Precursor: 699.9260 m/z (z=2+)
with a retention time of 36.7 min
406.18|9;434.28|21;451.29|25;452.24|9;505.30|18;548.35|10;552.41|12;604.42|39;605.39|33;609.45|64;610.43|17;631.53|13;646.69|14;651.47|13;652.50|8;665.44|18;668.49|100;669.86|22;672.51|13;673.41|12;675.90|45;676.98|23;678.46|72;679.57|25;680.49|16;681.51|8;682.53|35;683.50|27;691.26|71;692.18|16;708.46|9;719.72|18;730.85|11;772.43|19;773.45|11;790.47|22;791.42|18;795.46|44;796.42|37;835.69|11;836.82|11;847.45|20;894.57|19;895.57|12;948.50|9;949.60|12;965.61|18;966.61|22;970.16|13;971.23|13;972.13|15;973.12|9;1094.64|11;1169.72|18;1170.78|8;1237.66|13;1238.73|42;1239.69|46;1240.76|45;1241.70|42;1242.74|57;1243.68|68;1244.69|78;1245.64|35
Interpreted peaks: 451.29 y1, 552.41 y2, 609.45 y3, 708.46 y4, 795.46 y5, 894.57 y6, 965.61 y7, 434.28 b1, 505.30 b2, 604.42 b3, 790.47 b5, 847.45 b6, 948.50 b7, 772.43 b5-H2O, 406.18 a1, 452.24 y1 M+1, 610.43 y3 M+1, 773.45 b5-H2O M+1, 895.57 y6 M+1
Candidates:
#1 [+304.2071]-EAVSVGTK[+304.2071] (confident)
Formula: C49[13C]14H109N11[15N]4O19; Backbone bonds with an ion: 7 of 7; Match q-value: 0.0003; Source protein: Ankyrin-2 (ANK2, Q01484); Location: 3216-3223

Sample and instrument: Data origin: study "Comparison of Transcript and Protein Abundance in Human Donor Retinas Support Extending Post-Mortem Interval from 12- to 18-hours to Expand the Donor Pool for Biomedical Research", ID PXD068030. This one is from Homo sapiens. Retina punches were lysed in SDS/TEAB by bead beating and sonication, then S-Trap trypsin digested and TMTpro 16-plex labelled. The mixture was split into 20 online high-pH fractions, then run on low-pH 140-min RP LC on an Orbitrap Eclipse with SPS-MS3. Experimental condition: material: retina (macular punch inferior to fovea); mixed in multiplex: post-mortem interval 12 h and 18 h, 7 donors; fraction: high pH fraction 26% acetonitrile. Enzymatic digestion was performed using trypsin. For these measurements the instrument was Orbitrap Eclipse and fragmentation was done by CID. MS2 resolution: low (0.5 m/z tolerance).